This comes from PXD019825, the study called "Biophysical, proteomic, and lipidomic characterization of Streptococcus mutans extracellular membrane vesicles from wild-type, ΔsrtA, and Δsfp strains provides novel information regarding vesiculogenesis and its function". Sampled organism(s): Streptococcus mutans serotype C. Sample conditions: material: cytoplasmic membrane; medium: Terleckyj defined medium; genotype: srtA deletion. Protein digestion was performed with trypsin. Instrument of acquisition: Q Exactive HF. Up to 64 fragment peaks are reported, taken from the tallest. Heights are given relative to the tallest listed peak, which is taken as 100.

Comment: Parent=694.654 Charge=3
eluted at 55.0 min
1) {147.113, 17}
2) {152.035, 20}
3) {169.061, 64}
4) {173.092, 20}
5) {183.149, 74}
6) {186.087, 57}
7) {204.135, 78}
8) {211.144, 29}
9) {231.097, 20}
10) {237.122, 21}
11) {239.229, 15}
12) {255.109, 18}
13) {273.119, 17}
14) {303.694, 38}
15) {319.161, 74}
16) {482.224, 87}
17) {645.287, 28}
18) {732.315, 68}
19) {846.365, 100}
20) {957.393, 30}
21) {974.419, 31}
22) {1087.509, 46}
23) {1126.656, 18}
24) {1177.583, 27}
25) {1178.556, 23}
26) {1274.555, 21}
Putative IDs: {"GQSATATYTNLQNSYYN(+0.98)GK": "confident"}
Modifications: deamidation on N17 | Matched intensity: 71% | Order not shown by the fragments: G1-Q2, A4-N10
Ions assigned:
147.113 y1
204.135 y2
319.161 y3
482.224 y4
645.287 y5
732.315 y6
846.365 y7
974.419 y8
1087.509 y9
186.087 b2
273.119 b3
957.393 y8-NH3
169.061 b2-NH3
255.109 b3-H2O
173.092 internal AT